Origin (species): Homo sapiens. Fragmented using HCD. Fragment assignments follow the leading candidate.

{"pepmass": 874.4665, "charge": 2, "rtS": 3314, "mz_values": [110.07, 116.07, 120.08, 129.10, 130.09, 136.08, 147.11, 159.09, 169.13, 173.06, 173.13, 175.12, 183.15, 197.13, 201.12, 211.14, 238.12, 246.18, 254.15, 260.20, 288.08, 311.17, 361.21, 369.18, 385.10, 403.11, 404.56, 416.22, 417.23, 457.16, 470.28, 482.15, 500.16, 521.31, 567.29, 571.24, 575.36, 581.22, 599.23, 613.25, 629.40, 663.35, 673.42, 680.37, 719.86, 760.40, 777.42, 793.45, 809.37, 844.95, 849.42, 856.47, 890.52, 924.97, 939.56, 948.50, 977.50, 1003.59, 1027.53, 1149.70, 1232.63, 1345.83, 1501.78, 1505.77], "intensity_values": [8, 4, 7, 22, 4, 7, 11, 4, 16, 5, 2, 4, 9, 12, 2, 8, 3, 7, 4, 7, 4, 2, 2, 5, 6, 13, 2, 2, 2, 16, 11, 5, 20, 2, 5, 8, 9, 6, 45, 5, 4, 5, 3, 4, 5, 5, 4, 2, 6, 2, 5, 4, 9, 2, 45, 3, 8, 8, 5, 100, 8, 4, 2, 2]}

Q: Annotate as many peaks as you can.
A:
y1 +K	147.11
y2 +L	260.20
y6	629.40
y9 +PNV	939.56
y9²⁺	470.28
y11 +PL	1149.70
y11²⁺	575.36
y13 +PV	1345.83
y13²⁺	673.42
b2 +GD	173.06
b3 +D	288.08
b4 +D	403.11
b5 +P	500.16
b6 +V	599.23
b8 +PL	809.37
y1-H2O	129.10
y1-NH3	130.09
b4-H2O	385.10
b5-H2O	482.15
b6-H2O	581.22
a6	571.24
int(PV-CO)	169.13
int(PL-CO)	183.15
int(PV)	197.13
int(PL)	211.14
int(PNV)	311.17
int(PLPNV)	521.31
int(PNVNAA)	567.29

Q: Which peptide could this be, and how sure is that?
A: GDDDPVPLPNVNAAILK - 0.99

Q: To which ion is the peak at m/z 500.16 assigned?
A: The annotation at m/z 500.16 is b5, which stands for the first 5 residues (GDDDP), charge 1+.

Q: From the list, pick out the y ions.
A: y1, y2, y6, y9, y11 and y13.

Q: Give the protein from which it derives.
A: S-phase kinase-associated protein 1 (SKP1, P63208), residues 40 to 56.